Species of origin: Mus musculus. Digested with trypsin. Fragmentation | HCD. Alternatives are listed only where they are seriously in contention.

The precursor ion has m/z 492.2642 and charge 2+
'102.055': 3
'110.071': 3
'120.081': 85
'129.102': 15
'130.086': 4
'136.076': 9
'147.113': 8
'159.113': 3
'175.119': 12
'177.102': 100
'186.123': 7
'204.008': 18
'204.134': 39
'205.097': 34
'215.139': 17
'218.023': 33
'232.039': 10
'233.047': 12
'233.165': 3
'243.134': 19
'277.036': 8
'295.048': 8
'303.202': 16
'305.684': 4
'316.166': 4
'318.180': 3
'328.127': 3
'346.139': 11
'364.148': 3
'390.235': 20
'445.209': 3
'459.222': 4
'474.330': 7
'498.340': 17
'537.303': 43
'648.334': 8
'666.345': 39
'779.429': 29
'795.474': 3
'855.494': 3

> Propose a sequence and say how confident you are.
GFLEFSVGK (prob. 0.99)

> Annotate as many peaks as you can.
y1 (147.11); y2 (204.13); y3 (303.20); y4 (390.24); y5 (537.30); y6 (666.35); y7 (779.43); b2 (205.10); b3 (318.18); y1-H2O (129.10); y1-NH3 (130.09); y2-H2O (186.12); y6-H2O (648.33); a2 (177.10); internal LE-CO (215.14); internal LE (243.13); internal EFS-H2O (346.14); internal EFS (364.15); imm(E) (102.06); imm(F) (120.08)

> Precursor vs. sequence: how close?
Computed m/z 492.2635, giving +1.5 ppm error.

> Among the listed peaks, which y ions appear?
y1, y2, y3, y4, y5, y6 and y7.

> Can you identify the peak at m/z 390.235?
Peak m/z 390.235 -> y4: the last 4 residues (SVGK), charge 1+.

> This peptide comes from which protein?
Transmembrane 7 superfamily member 3 (Tm7sf3, Q9CRG1), residues 26 to 34.